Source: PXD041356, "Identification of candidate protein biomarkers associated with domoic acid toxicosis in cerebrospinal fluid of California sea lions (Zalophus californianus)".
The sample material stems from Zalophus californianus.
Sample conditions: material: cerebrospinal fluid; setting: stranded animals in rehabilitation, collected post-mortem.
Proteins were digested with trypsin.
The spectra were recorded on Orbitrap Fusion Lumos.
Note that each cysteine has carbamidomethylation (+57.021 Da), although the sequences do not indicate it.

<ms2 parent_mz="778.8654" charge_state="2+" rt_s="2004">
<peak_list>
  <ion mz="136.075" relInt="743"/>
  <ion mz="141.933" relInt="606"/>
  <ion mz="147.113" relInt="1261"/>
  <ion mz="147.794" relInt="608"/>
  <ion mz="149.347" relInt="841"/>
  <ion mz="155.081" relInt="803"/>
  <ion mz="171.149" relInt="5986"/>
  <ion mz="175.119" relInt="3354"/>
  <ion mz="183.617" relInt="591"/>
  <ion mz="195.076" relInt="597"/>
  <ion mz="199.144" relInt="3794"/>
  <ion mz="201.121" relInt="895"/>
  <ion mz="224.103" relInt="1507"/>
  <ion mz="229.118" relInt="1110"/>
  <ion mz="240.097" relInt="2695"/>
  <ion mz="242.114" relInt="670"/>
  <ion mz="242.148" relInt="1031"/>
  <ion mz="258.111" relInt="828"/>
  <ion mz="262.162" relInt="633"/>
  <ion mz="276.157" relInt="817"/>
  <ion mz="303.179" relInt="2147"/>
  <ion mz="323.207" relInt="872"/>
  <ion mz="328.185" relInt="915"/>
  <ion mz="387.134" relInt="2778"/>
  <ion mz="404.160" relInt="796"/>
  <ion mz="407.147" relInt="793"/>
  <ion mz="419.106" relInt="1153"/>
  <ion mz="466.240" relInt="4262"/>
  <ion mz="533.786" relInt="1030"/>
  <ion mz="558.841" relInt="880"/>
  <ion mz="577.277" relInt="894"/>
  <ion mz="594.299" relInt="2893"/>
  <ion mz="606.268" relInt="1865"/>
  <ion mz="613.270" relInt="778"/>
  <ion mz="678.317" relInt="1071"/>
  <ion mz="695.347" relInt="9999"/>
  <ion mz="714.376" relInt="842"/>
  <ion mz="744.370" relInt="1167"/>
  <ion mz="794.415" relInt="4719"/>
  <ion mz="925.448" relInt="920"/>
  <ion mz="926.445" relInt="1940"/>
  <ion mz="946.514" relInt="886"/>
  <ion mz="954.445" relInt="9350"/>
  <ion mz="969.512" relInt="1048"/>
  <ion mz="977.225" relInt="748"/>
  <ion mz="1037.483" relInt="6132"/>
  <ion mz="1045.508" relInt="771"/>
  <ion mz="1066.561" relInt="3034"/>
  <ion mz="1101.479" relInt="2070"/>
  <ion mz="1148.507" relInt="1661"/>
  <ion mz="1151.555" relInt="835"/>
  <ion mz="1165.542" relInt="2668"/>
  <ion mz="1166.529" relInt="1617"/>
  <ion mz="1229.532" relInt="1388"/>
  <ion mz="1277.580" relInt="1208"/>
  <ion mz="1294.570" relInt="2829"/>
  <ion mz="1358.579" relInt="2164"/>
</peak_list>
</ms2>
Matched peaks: 175.119 (y1), 303.179 (y2), 466.240 (y3), 594.299 (y4), 695.347 (y5), 794.415 (y6), 954.445 (y7), 1101.479 (y8), 1229.532 (y9), 1358.579 (y10), 199.144 (b2), 328.185 (b3), 577.277 (y4-NH3), 678.317 (y5-NH3), 1037.483 (y8-CH4SO), 1165.542 (y9-CH4SO), 606.268 (y9-H2O++), 171.149 (a2), 201.121 (VT internal), 229.118 (VE internal), 136.075 (imm(Y))
Sequences that fit:
1. VVEQM[+15.9949]CVTQYQR (0.99)
Modified residues: oxidation on M5; Bond coverage: 10 of 11; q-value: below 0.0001